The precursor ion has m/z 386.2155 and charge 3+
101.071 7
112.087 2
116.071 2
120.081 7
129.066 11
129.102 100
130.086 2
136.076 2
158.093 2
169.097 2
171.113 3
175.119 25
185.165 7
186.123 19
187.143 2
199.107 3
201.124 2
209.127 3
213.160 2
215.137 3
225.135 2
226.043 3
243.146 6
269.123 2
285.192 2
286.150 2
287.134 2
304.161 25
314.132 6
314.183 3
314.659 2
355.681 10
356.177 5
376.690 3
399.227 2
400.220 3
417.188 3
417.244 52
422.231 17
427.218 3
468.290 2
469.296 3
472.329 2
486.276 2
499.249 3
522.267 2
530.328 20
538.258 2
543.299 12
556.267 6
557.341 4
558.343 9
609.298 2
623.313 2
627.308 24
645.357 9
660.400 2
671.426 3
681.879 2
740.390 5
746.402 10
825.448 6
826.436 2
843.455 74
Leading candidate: AGGKPTDILER [99%]
Mods: none; Formula: C49H85N15O17; Error: -0.1 ppm; Matched intensity: 64%; Backbone bonds with an ion: 10 of 10; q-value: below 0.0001; Order not fixed by the main ion series: none
Fragment annotation:
101.071: a2
112.087: imm. R-NH3
129.066: b2
158.093: a3
171.113: int. PT-CO
175.119: y1
186.123: int. GK
199.107: int. PT
209.127: y3++
243.146: int. GGK
286.150: y2-H2O
287.134: y2-NH3
304.161: y2
314.132: int. PTD
314.183: b4
400.220: y3-NH3
417.244: y3
422.231: y7++
427.218: int. PTDI
486.276: y8++
530.328: y4
543.299: y10++
609.298: b7-H2O
627.308: b7
645.357: y5
740.390: b8
746.402: y6
825.448: y7-H2O
826.436: y7-NH3
843.455: y7

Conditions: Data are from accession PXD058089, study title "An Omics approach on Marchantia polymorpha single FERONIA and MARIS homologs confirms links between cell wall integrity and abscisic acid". The material is from Marchantia polymorpha. Sample conditions: run type: fraction series; material: thallus with rhizoids; pooled conditions: Tak-1, Tak-2, Mpfer-1, Mpmri-1; extract: strong cation exchange fractionation; fraction: SCX fraction 8. The proteins were cleaved with trypsin. MS2 spectra: HCD, acquired on Q Exactive Plus.